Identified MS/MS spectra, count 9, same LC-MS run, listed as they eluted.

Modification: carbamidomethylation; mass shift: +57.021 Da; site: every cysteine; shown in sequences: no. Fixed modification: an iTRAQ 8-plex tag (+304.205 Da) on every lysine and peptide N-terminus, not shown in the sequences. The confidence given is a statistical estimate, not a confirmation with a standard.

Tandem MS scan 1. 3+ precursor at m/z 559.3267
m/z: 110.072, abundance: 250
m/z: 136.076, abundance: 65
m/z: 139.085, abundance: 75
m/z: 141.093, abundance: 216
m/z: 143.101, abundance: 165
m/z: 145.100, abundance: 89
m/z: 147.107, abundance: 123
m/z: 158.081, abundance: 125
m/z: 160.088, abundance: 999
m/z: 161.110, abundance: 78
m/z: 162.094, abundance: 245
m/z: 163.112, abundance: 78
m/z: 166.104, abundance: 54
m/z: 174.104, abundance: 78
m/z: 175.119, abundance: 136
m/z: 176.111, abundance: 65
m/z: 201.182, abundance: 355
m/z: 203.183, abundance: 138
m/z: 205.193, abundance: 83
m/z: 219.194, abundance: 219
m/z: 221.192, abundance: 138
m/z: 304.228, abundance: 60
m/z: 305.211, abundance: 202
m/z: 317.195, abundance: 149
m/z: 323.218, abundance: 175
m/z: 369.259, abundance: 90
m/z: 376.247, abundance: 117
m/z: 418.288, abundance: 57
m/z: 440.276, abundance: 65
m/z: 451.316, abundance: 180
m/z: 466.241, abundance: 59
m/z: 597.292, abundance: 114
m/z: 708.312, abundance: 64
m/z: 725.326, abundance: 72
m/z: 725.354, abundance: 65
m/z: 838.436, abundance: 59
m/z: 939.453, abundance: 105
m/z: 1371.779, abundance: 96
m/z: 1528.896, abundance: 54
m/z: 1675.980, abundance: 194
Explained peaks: 175.119 = y1 | 466.241 = y4 | 597.292 = y5 | 725.326 = y6 | 838.436 = y7 | 939.453 = y8 | 369.259 = b1²⁺ | 708.312 = y6-NH3 | 1675.980 = p | 305.211 = whole tag
ID: KTIQMGSFR
Estimated confidence: very likely, 90%

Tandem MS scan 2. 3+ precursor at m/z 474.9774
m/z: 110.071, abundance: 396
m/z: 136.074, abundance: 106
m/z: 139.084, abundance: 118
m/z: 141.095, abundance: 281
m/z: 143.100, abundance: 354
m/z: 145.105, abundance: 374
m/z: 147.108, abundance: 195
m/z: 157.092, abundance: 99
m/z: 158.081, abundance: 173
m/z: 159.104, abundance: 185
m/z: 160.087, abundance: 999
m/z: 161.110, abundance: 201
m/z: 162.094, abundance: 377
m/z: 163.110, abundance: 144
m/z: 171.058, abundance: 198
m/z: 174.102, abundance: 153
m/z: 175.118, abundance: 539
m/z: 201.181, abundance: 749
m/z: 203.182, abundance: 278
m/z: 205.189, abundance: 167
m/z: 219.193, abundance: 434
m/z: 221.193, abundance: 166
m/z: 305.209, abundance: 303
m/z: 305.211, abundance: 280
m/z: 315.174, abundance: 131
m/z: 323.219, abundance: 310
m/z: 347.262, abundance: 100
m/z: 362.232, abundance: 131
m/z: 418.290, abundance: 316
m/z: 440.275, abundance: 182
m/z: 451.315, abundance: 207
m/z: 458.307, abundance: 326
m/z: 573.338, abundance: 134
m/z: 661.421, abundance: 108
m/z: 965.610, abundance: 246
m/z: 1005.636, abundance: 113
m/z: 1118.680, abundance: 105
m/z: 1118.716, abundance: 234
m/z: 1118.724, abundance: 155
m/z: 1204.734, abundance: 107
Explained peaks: 175.118 = y1 | 458.307 = y4 | 573.338 = y5 | 1005.636 = y6 | 418.290 = b1 | 965.610 = b3 | 305.211 = whole tag
ID: LKDALVR
Estimated confidence: near certain, 98%

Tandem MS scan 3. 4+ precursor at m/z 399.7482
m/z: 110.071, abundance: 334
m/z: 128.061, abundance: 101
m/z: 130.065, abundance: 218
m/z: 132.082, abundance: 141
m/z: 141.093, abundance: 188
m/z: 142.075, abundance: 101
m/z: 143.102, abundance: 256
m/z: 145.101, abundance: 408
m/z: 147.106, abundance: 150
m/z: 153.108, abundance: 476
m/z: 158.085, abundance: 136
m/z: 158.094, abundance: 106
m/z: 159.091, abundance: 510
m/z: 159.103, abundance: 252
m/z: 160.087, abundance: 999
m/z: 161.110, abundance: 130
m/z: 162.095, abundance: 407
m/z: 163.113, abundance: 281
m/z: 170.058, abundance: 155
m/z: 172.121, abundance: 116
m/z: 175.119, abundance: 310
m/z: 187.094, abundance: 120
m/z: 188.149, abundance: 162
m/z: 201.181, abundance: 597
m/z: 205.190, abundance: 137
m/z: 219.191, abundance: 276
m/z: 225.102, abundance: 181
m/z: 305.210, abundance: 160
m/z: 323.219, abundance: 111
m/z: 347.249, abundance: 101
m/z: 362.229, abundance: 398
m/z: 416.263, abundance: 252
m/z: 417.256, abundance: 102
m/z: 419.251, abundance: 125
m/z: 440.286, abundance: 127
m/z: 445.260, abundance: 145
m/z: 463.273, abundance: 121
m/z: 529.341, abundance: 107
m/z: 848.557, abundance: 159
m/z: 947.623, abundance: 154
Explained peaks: 175.119 = y1 | 848.557 = y4 | 947.623 = y5 | 362.229 = b1 | 463.273 = b2 | 158.094 = y1-NH3 | 416.263 = y4-NH3²⁺ | 445.260 = b2-H2O | 159.091 = immonium W | 305.210 = whole tag
ID: GTWVQLKR
Estimated confidence: near certain, 99%

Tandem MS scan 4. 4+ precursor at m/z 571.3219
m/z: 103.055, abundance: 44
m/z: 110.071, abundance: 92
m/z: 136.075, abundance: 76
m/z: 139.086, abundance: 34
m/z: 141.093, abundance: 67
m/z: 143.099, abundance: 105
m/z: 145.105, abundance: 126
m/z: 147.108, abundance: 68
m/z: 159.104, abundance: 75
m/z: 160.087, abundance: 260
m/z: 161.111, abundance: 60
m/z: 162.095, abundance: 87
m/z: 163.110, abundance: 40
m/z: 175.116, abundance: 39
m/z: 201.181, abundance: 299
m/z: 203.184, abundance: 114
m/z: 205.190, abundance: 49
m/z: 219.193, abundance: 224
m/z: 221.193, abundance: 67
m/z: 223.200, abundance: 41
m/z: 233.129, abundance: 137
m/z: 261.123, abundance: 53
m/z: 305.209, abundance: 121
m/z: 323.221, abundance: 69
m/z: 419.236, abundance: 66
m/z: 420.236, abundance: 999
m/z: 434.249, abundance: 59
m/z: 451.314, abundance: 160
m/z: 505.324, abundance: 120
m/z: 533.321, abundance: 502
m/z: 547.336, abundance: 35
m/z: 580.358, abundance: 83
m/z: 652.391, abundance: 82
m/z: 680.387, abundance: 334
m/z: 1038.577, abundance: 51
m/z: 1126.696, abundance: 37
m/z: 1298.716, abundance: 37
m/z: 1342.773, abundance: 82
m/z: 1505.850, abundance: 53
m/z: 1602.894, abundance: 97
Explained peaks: 451.314 = y1 | 580.358 = y2 | 1126.696 = y4 | 1342.773 = y6 | 1505.850 = y7 | 1602.894 = y8 | 420.236 = b1 | 533.321 = b2 | 680.387 = b3 | 505.324 = a2 | 652.391 = a3 | 233.129 = int PY-CO | 261.123 = int PY | 136.075 = immonium Y | 305.209 = whole tag
ID: DIFPYSENKEK
Estimated confidence: near certain, 99%

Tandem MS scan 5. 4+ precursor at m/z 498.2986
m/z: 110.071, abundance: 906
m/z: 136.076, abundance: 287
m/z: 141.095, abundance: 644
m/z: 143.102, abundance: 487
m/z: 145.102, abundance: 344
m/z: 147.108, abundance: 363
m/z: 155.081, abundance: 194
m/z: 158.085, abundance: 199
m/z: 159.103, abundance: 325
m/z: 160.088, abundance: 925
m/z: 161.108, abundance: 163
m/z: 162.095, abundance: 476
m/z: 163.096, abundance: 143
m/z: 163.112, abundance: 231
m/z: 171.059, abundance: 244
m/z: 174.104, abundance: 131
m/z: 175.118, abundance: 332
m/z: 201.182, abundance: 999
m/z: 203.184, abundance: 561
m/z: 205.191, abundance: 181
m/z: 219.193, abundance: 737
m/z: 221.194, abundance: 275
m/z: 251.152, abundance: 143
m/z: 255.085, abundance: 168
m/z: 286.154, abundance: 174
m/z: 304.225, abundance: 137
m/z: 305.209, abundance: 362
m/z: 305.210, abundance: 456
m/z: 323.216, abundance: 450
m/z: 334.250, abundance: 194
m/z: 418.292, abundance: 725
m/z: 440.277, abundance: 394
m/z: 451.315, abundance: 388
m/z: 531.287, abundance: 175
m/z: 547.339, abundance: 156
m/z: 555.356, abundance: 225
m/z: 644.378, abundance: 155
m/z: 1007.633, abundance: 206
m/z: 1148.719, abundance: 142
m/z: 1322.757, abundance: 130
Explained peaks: 175.118 = y1 | 531.287 = y4 | 644.378 = y5 | 1322.757 = y12 | 418.292 = b1 | 555.356 = b2 | 286.154 = y2-NH3 | 110.071 = immonium H | 305.210 = whole tag
ID: LHLPRPSAVALEVQR
Estimated confidence: very likely, 90%

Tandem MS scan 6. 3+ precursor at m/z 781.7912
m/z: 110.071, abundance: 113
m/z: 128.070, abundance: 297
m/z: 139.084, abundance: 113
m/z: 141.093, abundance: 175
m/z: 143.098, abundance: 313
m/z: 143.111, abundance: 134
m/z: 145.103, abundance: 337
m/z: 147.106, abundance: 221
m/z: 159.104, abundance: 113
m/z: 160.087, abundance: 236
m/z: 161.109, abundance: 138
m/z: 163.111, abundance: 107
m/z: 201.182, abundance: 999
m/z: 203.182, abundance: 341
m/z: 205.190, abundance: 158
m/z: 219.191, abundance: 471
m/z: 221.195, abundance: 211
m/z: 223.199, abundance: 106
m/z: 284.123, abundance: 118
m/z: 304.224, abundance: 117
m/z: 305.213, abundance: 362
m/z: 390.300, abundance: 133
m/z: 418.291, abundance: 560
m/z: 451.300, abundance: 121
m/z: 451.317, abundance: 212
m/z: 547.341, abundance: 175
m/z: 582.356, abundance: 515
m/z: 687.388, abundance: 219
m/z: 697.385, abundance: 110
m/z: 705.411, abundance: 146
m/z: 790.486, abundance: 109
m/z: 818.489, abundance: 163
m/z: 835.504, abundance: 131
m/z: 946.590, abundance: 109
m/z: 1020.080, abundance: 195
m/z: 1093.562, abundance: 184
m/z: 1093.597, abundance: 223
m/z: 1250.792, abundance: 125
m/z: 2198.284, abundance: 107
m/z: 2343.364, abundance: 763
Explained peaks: 451.317 = y1 | 582.356 = y2 | 697.385 = y3 | 1093.597 = y7 | 418.291 = b1 | 547.341 = b2 | 705.411 = b4 | 818.489 = b5 | 1250.792 = b6 | 687.388 = b4-H2O | 390.300 = a1 | 2343.364 = p | 284.123 = int GPE | 305.213 = whole tag
ID: IEGTLKGPEIDMK
Estimated confidence: near certain, 99%

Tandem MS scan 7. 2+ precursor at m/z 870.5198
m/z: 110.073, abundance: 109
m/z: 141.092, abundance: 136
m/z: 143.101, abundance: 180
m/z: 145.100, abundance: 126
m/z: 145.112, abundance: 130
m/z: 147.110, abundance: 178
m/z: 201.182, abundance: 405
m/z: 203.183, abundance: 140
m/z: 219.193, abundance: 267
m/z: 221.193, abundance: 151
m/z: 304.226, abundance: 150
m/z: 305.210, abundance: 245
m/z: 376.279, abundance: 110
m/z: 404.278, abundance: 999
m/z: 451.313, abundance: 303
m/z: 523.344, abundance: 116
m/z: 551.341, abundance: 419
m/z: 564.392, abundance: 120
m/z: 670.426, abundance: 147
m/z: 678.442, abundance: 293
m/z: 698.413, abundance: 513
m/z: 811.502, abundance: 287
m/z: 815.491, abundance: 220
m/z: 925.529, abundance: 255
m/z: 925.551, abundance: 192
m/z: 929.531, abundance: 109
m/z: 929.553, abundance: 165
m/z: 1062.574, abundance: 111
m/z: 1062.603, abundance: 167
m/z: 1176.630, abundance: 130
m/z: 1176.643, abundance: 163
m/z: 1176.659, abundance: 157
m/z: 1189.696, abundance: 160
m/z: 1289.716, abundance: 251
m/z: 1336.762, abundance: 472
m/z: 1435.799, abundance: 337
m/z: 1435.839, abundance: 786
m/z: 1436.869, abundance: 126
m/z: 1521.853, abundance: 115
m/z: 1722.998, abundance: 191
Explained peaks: 451.313 = y1 | 564.392 = y2 | 678.442 = y3 | 815.491 = y4 | 929.553 = y5 | 1189.696 = y7 | 1336.762 = y8 | 404.278 = b1 | 551.341 = b2 | 698.413 = b3 | 811.502 = b4 | 925.551 = b5 | 1062.603 = b6 | 1176.643 = b7 | 1289.716 = b8 | 376.279 = a1 | 523.344 = a2 | 670.426 = a3 | 110.073 = immonium H | 305.210 = whole tag
ID: VFFINHNIK
Estimated confidence: near certain, 99%

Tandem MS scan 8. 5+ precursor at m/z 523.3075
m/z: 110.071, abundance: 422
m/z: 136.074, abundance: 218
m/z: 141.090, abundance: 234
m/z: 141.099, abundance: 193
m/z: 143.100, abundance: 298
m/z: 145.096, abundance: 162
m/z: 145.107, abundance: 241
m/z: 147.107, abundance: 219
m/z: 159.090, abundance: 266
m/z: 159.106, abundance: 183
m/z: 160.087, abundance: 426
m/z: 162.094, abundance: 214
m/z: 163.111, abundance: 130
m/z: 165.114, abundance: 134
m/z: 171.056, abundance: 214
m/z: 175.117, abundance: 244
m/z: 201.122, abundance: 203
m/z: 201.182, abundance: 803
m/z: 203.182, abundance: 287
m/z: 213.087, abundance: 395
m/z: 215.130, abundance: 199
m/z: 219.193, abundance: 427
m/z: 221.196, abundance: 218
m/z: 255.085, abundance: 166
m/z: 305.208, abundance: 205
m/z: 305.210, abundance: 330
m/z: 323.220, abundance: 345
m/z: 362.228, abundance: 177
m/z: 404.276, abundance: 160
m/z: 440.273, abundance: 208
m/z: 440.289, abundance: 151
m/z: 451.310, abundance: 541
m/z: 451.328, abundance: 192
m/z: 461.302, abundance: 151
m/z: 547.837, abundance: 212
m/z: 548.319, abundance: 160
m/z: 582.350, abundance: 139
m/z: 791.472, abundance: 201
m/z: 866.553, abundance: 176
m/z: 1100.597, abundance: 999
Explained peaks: 451.310 = y1 | 791.472 = y4 | 866.553 = b2 | 547.837 = b4²⁺ | 582.350 = b5-H2O²⁺ | 159.090 = immonium W | 305.210 = whole tag
ID: KELDSITPDITPGWK
Estimated confidence: very likely, 90%

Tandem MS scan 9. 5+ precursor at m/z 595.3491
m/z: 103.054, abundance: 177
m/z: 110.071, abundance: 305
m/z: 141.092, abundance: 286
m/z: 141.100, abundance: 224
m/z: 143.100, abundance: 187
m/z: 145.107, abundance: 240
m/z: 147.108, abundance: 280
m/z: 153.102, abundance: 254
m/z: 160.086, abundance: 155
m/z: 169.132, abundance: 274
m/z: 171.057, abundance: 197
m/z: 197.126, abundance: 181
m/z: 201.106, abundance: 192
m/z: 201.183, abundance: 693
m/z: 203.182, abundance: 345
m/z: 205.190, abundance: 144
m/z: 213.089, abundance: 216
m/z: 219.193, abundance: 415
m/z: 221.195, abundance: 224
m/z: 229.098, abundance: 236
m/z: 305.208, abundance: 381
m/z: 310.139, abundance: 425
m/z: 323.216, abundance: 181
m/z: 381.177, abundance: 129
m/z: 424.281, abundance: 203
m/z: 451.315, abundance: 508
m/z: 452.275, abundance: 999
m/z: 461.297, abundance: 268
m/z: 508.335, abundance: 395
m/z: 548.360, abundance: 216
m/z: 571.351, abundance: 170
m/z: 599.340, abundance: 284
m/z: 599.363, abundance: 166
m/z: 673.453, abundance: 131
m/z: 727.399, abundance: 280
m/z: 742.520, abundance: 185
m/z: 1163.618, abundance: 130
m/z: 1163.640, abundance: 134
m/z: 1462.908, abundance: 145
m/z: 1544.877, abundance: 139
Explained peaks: 451.315 = y1 | 508.335 = y2 | 1163.640 = y8 | 452.275 = b1 | 599.340 = b2 | 727.399 = b3 | 424.281 = a1 | 571.351 = a2 | 310.139 = int PPD | 305.208 = whole tag
ID: FFQPVLKPMLPPDAFQGK
Estimated confidence: very likely, 90%

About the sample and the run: The sample material stems from Mus musculus. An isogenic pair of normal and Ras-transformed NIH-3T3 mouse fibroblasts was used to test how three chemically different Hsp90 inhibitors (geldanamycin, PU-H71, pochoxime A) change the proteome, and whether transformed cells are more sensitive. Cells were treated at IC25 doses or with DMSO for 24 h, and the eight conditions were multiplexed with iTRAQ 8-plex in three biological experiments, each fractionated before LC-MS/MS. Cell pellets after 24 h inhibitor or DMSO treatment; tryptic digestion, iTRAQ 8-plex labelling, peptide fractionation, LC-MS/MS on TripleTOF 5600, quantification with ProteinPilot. Sample details: material: cultured fibroblast cells; time: 24 h treatment; medium: DMEM with 10% fetal bovine serum; mixed in run: normal NIH-3T3 and Ras-transformed NIH-3T3 cells treated with vehicle (DMSO), geldanamycin, PU-H71 or pochoxime A. enzyme=trypsin. Instrument for these spectra: TripleTOF 5600.